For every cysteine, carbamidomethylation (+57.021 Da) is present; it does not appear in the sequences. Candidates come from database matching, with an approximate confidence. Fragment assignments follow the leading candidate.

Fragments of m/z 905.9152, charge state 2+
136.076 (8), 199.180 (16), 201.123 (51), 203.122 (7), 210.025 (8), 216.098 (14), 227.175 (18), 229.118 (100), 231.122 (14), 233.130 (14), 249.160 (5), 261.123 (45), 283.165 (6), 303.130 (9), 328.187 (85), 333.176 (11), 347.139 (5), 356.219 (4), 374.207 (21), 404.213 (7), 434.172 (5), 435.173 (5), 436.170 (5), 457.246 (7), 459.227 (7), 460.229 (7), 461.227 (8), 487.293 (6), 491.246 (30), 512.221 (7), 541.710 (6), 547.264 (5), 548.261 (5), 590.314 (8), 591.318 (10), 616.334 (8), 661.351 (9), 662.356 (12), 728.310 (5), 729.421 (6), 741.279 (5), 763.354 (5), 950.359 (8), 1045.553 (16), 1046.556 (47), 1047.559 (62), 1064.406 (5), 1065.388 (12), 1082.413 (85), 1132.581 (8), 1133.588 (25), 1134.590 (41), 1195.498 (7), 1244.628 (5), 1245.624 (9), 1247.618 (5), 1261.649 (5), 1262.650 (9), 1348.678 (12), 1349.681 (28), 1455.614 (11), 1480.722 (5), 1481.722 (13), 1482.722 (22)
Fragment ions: y5+ 512.221; y10+ 1082.413; y10++ 541.710; y11+ +I 1195.498; y13+ +PY 1455.614; y13++ 728.310; b2+ +LL 227.175; b3+ +E 356.219; b5+ +PY 616.334; b6+ +I 729.421; y10-H2O+ 1064.406; y10-NH3+ 1065.388; a2+ 199.180; imm(Y) 136.076
First choice: LLEPYIPEDNN[Deamidated]GQGHN, medium, 75%; else LLEPYIPEDN[Deamidated]NGQGHN, very low, 10%
The fragments leave the site open.
Measured neutral mass: 1809.816 Da

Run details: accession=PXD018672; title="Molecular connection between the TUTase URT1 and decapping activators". The sample material stems from Arabidopsis thaliana. Peptides were generated by digestion with trypsin.